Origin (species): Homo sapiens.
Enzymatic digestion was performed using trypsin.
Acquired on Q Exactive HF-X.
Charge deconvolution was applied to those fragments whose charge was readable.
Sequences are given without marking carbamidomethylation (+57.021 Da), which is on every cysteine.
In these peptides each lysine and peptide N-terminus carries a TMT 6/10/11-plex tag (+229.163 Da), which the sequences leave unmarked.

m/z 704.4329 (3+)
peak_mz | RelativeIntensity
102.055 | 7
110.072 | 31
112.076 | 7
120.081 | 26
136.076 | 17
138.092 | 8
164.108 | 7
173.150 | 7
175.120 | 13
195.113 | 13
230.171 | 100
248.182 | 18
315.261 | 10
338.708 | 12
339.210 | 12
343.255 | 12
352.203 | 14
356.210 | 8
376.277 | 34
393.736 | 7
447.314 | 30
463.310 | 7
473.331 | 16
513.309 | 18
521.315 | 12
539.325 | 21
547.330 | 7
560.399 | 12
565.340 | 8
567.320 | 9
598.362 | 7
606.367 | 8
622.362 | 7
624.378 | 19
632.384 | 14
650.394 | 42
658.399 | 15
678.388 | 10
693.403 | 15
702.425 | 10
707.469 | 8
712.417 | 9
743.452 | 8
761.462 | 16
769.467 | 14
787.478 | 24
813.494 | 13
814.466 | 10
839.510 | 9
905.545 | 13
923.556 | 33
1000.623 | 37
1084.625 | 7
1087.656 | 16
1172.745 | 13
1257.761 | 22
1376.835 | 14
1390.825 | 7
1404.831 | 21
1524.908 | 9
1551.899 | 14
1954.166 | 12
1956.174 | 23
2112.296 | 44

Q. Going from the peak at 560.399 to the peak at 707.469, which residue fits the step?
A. The match is phenylalanine (F): gap 147.070, residue mass 147.068.

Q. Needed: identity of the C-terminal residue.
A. K, that is, lysine.

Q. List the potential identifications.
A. LANKDSIGFFIAK
Certainty: 99%

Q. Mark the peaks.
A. 120.08: immonium F, 230.17: tag ion, 315.26: a(1), 343.26: b(1), 376.28: y(1), 447.31: y(2), 547.33: y(8)-H2O++, 560.40: y(3), 707.47: y(4), 1000.62: b(5), 1087.66: b(6), 1257.76: b(8), 1376.84: a(9), 1404.83: b(9), 1551.90: b(10)

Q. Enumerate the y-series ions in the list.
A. y1, y2, y3 and y4.

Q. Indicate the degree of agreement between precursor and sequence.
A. Theory gives m/z 704.4326; the error is then +0.5 ppm.